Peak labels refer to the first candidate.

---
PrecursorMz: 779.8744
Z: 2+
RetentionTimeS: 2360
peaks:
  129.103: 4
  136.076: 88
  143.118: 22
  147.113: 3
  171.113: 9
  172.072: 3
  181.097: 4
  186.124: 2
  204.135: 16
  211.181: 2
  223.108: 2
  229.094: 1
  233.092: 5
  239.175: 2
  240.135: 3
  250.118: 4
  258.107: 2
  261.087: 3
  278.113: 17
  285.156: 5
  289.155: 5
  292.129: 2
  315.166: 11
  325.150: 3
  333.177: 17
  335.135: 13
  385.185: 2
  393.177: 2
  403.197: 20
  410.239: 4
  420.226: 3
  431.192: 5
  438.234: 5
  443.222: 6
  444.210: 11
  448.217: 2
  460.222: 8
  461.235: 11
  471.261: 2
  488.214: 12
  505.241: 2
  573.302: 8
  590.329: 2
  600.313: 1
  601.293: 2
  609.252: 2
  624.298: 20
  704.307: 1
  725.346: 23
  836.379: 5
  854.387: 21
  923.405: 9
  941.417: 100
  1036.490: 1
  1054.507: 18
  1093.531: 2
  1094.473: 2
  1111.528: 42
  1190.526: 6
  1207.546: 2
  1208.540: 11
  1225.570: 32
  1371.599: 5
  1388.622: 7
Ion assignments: y1 +K 147.113, y2 +G 204.135, y3 +E 333.177, y4 +Q 461.235, y5 +Y 624.298, y6 +T 725.346, y7 +E 854.387, y8 +S 941.417, y9 +L 1054.507, y10 +G 1111.528, y11 +N 1225.570, y12 +Y 1388.622, b2 +GL 171.113, b4 +YN 448.217, b5 +G 505.241, y1-H2O 129.103, y2-H2O 186.124, y3-H2O 315.166, y4-H2O 443.222, y4-NH3 444.210, y7-H2O 836.379, y8-H2O 923.405, y9-H2O 1036.490, y11-H2O 1207.546, y12-NH3 1371.599, b4-NH3 431.192, b5-NH3 488.214, b6-H2O 600.313, b6-NH3 601.293, a2 143.118, a4 420.226, int NG 172.072, int YN-CO 250.118, int QE 258.107, int YN 278.113, int NGL 285.156, int YQ 292.129, int YNG 335.135, int TYQ 393.177, imm Y 136.076
First choice: GLYNGLSETYQEGK (0.99)
Mods: none
Mass error: +2.0 ppm
Share of listed intensity explained: 84%
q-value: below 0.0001
Protein's organism: Sordaria macrospora

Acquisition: In terms of species, the sample is from Sordaria macrospora. Conditions of this sample: strain: R19027 (wild type); genotype: wild type; genome: PRJNA391581; material: mycelium; time: 7 days; medium: BMM liquid medium; method: trypsin digestion, pH 8. The peptides come from proteins digested with trypsin.